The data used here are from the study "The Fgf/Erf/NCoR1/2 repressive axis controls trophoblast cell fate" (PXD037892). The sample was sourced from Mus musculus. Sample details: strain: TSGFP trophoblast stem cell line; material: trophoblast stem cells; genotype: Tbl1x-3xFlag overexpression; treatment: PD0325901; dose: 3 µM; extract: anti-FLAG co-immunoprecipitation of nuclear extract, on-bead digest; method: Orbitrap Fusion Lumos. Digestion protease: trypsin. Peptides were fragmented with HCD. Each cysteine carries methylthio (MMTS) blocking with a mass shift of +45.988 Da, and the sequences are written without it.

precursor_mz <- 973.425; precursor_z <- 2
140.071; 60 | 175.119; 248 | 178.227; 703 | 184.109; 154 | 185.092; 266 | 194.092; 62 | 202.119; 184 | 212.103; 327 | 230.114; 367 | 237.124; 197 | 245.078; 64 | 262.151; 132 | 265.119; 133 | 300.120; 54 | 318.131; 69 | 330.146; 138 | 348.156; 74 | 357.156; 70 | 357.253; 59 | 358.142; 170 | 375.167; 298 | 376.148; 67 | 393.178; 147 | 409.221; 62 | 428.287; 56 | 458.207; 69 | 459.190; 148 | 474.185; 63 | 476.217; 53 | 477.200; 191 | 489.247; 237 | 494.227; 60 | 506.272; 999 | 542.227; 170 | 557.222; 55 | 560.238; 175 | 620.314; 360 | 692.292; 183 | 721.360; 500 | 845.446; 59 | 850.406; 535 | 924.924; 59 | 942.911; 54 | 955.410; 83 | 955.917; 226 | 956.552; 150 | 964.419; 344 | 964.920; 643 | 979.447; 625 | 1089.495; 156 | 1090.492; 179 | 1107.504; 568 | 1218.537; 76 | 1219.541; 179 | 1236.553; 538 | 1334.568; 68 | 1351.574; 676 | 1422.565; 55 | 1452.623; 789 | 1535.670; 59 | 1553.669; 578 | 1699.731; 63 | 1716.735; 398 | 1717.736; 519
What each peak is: {"175.12": "y1", "202.12": "a2", "212.10": "b2-H2O", "230.11": "b2", "237.12": "internal TY-CO", "245.08": "internal DE", "262.15": "y2", "265.12": "internal TY", "300.12": "internal TTD-H2O", "318.13": "internal TTD", "375.17": "b3-H2O", "376.15": "b3-NH3", "393.18": "b3", "409.22": "y3", "474.19": "internal TDEQ", "476.22": "b4-H2O", "477.20": "b4-NH3", "489.25": "y4-NH3", "494.23": "b4", "506.27": "y4", "620.31": "y5", "692.29": "b6-H2O", "721.36": "y6", "850.41": "y7", "964.42": "prec-H2O++", "964.92": "prec-NH3++", "979.45": "y8", "1089.50": "y9-H2O", "1090.49": "y9-H2O isotope", "1107.50": "y9", "1218.54": "y10-H2O", "1236.55": "y10", "1351.57": "y11", "1422.57": "b12-H2O", "1452.62": "y12", "1535.67": "y13-H2O", "1553.67": "y13", "1716.74": "y14", "1717.74": "y14 isotope"}
Putative peptide: QTYTTDEQEETNPFSR
Assignment confidence: 99%
Mods: none
Chemical formula: C81H120N22O34
Calculated mass: 1944.8337 Da
Bonds covered: 14 of 15
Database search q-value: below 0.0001
From protein: Shugoshin 2A (Sgo2a, Q7TSY8)
Residues whose order the peaks leave open: Q1-T2